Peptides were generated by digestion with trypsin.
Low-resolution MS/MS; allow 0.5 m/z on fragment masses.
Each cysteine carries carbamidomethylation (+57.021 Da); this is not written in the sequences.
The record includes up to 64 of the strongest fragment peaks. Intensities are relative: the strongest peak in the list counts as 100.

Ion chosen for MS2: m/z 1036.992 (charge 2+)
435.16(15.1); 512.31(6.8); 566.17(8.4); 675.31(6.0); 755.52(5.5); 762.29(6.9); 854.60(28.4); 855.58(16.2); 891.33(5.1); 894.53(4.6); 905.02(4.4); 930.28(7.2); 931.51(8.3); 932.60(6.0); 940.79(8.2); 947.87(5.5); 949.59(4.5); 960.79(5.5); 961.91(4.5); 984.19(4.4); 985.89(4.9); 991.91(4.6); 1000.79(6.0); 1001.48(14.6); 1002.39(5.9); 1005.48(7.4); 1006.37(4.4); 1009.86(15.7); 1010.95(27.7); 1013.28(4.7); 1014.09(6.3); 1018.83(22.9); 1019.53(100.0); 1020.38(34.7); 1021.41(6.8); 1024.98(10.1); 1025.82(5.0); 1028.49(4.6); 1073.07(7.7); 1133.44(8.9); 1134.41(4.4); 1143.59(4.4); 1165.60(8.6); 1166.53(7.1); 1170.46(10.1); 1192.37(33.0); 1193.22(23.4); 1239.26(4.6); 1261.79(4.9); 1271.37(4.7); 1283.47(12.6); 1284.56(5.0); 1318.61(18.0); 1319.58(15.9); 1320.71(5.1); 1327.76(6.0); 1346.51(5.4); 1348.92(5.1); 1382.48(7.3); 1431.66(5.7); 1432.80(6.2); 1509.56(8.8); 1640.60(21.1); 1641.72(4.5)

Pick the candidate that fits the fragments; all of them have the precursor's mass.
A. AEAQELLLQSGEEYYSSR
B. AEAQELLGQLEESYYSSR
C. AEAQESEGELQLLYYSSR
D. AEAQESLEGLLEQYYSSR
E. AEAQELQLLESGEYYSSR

B
Ion types: b and y; matched: 6 for A, 12 for B, 5 for C, 5 for D and 4 for E.

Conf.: very high
Fragment matches: 675.31 -> y5 | 755.52 -> b7 | 762.29 -> y6 | 891.33 -> y7 | 1001.48 -> y17²⁺ | 1133.44 -> y9 | 1134.41 -> y9 M+1 | 1165.60 -> b11-NH3 | 1166.53 -> b11-NH3 M+1 | 1318.61 -> y11 | 1319.58 -> y11 M+1 | 1431.66 -> y12 | 1432.80 -> y12 M+1